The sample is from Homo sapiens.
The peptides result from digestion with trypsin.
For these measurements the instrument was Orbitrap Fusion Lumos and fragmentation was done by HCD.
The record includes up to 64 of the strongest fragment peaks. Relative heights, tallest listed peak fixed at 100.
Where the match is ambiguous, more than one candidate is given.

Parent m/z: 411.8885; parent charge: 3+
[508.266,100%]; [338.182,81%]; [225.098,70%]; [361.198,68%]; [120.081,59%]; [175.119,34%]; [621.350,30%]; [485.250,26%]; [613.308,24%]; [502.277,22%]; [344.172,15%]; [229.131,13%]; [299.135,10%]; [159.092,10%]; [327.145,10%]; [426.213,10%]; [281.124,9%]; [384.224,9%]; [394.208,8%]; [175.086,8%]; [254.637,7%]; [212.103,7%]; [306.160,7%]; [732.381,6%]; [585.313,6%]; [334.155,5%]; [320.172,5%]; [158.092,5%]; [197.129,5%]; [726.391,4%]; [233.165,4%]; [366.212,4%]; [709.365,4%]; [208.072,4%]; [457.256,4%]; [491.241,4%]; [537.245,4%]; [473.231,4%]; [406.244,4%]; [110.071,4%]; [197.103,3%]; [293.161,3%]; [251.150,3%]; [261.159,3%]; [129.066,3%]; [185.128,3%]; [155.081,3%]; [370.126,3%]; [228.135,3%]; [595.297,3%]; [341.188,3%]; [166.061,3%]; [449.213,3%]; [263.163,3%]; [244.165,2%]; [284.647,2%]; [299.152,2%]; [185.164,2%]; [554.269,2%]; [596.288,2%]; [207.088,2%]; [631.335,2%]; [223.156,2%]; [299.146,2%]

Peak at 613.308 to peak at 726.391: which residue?
Observed difference: 113.083. Matching residue: leucine or isoleucine (L/I). Residue mass: 113.084.

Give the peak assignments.
175.119 -> y1+ +R, 361.198 -> y2+ +W, 508.266 -> y3+ +F, 254.637 -> y3++, 621.350 -> y4+ +L, 225.098 -> b2+ +SH, 338.182 -> b3+ +I, 485.250 -> b4+ +F, 613.308 -> b5+ +Q, 726.391 -> b6+ +L, 158.092 -> y1-NH3+, 344.172 -> y2-NH3+, 491.241 -> y3-NH3+, 732.381 -> y5-NH3+, 207.088 -> b2-H2O+, 320.172 -> b3-H2O+, 595.297 -> b5-H2O+, 596.288 -> b5-NH3+, 709.365 -> b6-NH3+, 197.103 -> a2+, 457.256 -> a4+, 585.313 -> a5+, 223.156 -> int(HI-CO), 233.165 -> int(IF-CO), 251.150 -> int(HI), 261.159 -> int(IF), 306.160 -> int(FW-CO), 334.155 -> int(FW), 110.071 -> H immonium, 120.081 -> F immonium, 159.092 -> W immonium

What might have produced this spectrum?
SHIFQLFWR [very strong, 99%]

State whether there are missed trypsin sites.
No site was missed.

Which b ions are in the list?
b2, b3, b4, b5 and b6.

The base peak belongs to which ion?
The ion y3+ gives the peak at m/z 508.266; it corresponds to the last 3 residues (FWR), charge 1+.

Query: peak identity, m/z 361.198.
m/z: 361.198 | Ion: y2+ | Description: the last 2 residues (WR), charge 1+